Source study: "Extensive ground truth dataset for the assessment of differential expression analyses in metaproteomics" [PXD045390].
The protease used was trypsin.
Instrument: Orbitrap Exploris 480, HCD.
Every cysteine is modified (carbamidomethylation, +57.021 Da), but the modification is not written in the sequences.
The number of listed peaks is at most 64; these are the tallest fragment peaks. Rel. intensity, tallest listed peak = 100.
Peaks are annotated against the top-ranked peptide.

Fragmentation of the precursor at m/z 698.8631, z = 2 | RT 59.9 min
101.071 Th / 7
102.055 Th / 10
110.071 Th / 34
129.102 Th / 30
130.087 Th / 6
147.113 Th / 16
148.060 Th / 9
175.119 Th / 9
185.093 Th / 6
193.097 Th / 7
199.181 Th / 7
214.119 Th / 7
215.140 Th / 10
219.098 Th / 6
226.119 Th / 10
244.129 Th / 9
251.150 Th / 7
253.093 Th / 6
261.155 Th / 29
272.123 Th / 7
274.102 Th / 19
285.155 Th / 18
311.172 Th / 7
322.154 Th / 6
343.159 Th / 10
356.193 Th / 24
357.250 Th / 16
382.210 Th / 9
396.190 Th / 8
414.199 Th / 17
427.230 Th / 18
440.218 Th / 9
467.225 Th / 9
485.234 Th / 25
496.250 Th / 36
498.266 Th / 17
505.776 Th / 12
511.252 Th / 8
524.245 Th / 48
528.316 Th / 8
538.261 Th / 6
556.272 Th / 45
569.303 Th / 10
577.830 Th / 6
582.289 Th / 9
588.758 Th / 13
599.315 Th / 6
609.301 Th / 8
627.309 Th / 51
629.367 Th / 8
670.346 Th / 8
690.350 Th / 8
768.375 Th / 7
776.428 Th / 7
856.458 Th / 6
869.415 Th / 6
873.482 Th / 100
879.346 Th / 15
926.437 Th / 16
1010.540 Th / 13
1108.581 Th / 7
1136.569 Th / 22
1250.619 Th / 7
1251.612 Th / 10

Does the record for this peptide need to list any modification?
No reportable modification.

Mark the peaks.
y1 = 147.113, y2 = 261.155, y5 = 528.316, y6 = 629.367, y7 = 776.428, y8 = 873.482, y9 = 1010.540, y9++ = 505.776, b3 = 274.102, b5 = 524.245, b7 = 768.375, b8 = 869.415, b9 = 926.437, b11 = 1136.569, b12 = 1250.619, y1-H2O = 129.102, y1-NH3 = 130.087, y2-NH3 = 244.129, y8-NH3 = 856.458, a5 = 496.250, a11 = 1108.581, p-NH3++ = 690.350, int(LH) = 251.150, int(GPIN) = 382.210, immonium E = 102.055, immonium H = 110.071, b12 isotope = 1251.612

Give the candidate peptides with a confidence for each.
SGELHPFTGPINK
Certainty: 0.99
Alternatives: n/a

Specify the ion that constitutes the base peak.
The signal at m/z 873.482 is annotated y8: the last 8 residues (PFTGPINK), charge 1+.

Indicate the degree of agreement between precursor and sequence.
Compared with the calculated m/z (698.8646), the error amounts to -2.2 ppm.

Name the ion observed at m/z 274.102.
The m/z 274.102 peak is b3, meaning the first 3 residues (SGE), charge 1+.

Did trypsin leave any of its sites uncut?
Missed cleavages: none.